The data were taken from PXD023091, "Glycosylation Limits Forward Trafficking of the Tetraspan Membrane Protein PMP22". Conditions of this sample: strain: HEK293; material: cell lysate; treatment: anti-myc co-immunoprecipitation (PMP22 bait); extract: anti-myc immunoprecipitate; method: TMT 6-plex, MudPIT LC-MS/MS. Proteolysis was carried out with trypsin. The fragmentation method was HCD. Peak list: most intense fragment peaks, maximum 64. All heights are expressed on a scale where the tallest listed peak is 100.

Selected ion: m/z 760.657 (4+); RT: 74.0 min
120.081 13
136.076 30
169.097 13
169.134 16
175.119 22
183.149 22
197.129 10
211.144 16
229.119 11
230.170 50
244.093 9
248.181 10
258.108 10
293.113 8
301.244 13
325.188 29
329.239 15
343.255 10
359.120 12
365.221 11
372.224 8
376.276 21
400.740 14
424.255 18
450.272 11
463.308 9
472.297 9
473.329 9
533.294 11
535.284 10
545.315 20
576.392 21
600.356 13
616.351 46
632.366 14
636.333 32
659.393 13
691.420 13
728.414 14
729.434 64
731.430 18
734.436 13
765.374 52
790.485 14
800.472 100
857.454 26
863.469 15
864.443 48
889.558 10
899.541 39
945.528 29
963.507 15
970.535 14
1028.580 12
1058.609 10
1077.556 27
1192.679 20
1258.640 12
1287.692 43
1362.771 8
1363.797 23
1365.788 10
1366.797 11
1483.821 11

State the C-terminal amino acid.
Arginine, written R.

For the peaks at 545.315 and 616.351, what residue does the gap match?
Gap: 71.036 | Match: alanine (A) | Residue mass: 71.037

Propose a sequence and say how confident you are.
(+229.16)-LSDALAVEDDQVAPVPLNVVETSSSVR, 99%

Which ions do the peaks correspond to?
169.097 AP internal, 169.134 PV-CO internal, 175.119 y1, 183.149 PL-CO internal, 197.129 PV internal, 211.144 PL internal, 229.119 VE internal, 230.170 cleaved tag, 244.093 DQ internal, 325.188 PLN internal, 343.255 b1, 359.120 DDQ internal, 365.221 APVP internal, 424.255 VPLN internal, 535.284 y5, 545.315 b3, 616.351 b4, 636.333 y6, 729.434 b5, 765.374 y7, 800.472 b6, 864.443 y8, 899.541 b7, 963.507 y9, 1028.580 b8, 1077.556 y10, 1258.640 b10, 1287.692 y12, 1483.821 y14

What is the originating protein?
Kinectin (KTN1, Q86UP2), residues 86 to 112.

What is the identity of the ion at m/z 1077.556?
Identity of m/z 1077.556: y10 - the last 10 residues (NVVETSSSVR), charge 1+.

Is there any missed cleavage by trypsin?
No, none.

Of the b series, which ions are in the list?
b1, b3, b4, b5, b6, b7, b8 and b10.